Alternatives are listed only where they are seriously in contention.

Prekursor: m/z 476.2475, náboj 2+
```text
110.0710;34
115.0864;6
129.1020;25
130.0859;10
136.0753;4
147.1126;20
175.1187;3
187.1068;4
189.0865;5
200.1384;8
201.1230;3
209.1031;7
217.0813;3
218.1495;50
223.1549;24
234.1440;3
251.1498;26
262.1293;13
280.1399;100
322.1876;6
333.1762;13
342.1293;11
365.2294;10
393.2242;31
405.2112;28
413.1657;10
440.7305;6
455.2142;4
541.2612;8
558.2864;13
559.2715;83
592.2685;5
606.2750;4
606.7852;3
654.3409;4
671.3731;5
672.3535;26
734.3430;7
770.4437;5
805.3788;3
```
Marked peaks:
110.07,immonium H
115.09,a2
129.10,y1-H2O
130.09,y1-NH3
147.11,y1
200.14,y2-H2O
201.12,y2-NH3
209.10,AH internal
218.15,y2
223.15,HI-CO internal
251.15,HI internal
262.13,b3-H2O
280.14,b3
322.19,AHI internal
333.18,y3
342.13,PEN[Deamidated] internal
365.23,a4
393.22,b4
405.21,y7++
413.17,PEN[Deamidated]A internal
440.73,y8++
455.21,IPEN[Deamidated] internal
541.26,y5-H2O
559.27,y5
654.34,y6-H2O
672.35,y6
734.34,b7
805.38,b8
Best candidate: AAHIPEN[Deamidated]AK, very strong, 99%
Modified residues: deamidation on N7; Calculated mass: 950.4821 Da; Error: -1.8 ppm; Backbone bonds with an ion: 7 of 8; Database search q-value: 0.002; Source protein: Retinol-binding protein 3 (RBP3, P10745); Position in protein: 1000-1008; Protein's organism: Homo sapiens; Precursor neutral mass: 950.480 Da

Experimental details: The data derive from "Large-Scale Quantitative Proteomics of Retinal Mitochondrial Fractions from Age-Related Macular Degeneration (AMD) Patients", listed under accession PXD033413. The specimen is from Homo sapiens. Recorded for this sample: material: retinal pigment epithelium, organelle-enriched fraction; clinical group: early AMD (Minnesota Grading System stage 2). Enzyme used for proteolysis: trypsin. The measurements were made on Orbitrap Fusion Lumos.